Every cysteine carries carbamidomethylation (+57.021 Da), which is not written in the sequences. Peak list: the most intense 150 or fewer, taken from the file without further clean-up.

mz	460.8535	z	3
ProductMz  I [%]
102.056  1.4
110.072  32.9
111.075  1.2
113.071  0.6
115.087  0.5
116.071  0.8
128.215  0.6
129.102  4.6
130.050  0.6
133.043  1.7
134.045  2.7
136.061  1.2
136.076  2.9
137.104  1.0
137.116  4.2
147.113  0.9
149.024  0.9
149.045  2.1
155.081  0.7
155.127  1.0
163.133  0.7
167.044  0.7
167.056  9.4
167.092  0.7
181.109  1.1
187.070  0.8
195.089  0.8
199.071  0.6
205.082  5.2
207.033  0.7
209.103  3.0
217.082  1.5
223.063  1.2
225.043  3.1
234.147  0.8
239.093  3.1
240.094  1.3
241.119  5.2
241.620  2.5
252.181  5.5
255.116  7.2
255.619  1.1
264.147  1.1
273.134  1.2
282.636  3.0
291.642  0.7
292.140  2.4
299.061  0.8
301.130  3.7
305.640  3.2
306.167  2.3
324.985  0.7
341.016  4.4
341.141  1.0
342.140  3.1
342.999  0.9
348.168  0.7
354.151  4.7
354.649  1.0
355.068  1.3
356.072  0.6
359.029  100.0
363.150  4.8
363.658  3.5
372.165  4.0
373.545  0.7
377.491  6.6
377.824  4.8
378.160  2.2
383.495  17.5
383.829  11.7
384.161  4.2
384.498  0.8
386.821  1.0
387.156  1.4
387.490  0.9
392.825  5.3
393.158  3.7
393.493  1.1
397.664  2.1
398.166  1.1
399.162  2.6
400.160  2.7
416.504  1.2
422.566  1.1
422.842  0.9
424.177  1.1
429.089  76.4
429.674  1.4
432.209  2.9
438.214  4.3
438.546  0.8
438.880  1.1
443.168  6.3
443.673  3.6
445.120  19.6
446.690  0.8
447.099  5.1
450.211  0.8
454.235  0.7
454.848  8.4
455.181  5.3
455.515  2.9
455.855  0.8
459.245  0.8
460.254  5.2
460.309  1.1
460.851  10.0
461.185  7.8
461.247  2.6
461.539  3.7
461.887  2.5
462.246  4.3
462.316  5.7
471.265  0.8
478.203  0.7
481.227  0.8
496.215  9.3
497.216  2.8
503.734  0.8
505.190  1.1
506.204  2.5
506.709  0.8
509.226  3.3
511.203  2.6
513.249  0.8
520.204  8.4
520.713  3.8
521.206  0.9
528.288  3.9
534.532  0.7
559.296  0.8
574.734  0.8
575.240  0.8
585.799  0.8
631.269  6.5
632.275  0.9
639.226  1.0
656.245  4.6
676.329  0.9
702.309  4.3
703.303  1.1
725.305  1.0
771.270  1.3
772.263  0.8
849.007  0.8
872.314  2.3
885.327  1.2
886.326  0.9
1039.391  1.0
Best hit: HYAHTDCPGHAD - 99%
Mods: only the fixed ones
Monoisotopic mass: 1379.5313 Da
Intensity explained: 28%
Backbone bonds with an ion: 10 of 11
Organism: Homo sapiens
Observed mass: 1379.539 Da
Order not shown by the fragments: H1-Y2
Peak labels:
* 134.045 = y1
* 205.082 = y2
* 342.140 = y3
* 399.162 = y4
* 496.215 = y5
* 656.245 = y6
* 771.270 = y7
* 872.314 = y8
* 505.190 = y9++
* 301.130 = b2
* 372.165 = b3
* 509.226 = b4
* 255.116 = b4++
* 305.640 = b5++
* 725.305 = b6
* 363.150 = b6++
* 885.327 = b7
* 443.168 = b7++
* 1039.391 = b9
* 520.204 = b9++
* 187.070 = y2-H2O
* 478.203 = y5-H2O
* 354.151 = b3-H2O
* 511.203 = b9-H2O++
* 273.134 = a2
* 481.227 = a4
* 454.848 = p-H2O+++
* 460.851 = p+++
* 292.140 = int PGH
* 110.072 = immonium H
* 133.043 = immonium C(cam)
* 136.076 = immonium Y
* 111.075 = immonium H isotope
* 255.619 = b4++ isotope
* 443.673 = b7++ isotope
* 455.181 = p-H2O+++ isotope
* 455.515 = p-H2O+++ 2nd isotope
* 461.185 = p+++ isotope
* 497.216 = y5 isotope
* 886.326 = b7 isotope

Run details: Source organism: Homo sapiens. The sample: material: prostate tissue, FFPE radical prostatectomy; extract: whole cell protein extract, FASP digest; method: super-SILAC spike-in, SAX fractionation, Q Exactive. Fragmented using HCD.